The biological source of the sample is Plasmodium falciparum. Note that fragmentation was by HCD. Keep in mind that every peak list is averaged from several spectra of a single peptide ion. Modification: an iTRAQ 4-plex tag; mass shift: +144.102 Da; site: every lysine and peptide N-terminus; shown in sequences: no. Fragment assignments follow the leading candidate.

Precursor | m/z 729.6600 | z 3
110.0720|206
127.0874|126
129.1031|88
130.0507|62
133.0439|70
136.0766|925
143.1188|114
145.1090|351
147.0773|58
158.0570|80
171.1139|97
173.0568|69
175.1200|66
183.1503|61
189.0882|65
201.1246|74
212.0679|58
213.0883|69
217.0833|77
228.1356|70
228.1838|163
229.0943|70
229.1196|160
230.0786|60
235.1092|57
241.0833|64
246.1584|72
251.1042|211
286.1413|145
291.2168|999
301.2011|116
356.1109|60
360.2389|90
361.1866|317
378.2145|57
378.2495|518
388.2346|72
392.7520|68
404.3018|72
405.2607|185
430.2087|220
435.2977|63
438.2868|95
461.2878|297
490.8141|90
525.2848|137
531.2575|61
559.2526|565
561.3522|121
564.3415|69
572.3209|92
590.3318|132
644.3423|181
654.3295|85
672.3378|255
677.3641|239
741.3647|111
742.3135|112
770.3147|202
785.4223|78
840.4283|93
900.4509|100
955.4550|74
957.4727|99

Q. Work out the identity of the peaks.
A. 291.2168 (y1), 378.2495 (y2), 525.2848 (y3), 654.3295 (y4), 741.3647 (y5), 246.1584 (b1), 361.1866 (b2), 770.3147 (b5), 360.2389 (y2-H2O), 461.2878 (y3-CH4SO), 590.3318 (y4-CH4SO), 677.3641 (y5-CH4SO), 840.4283 (y6-CH4SO), 955.4550 (y7-CH4SO), 430.2087 (b3-H3PO4), 559.2526 (b4-H3PO4), 672.3378 (b5-H3PO4), 785.4223 (b6-H3PO4), 900.4509 (b7-H3PO4), 957.4727 (b8-H3PO4), 742.3135 (a5), 143.1188 (internal GL-CO), 171.1139 (internal GL), 173.0568 (internal DG), 189.0882 (internal SE-CO), 201.1246 (internal LD-CO), 217.0833 (internal SE), 229.1196 (internal LD), 251.1042 (internal YS), 286.1413 (internal LDG), 136.0766 (imm. Y), 145.1090 (whole tag)

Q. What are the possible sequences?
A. TDS(+79.97)EILDGLDYSEM(+15.99)SK
Probability: 99%
Runners-up: none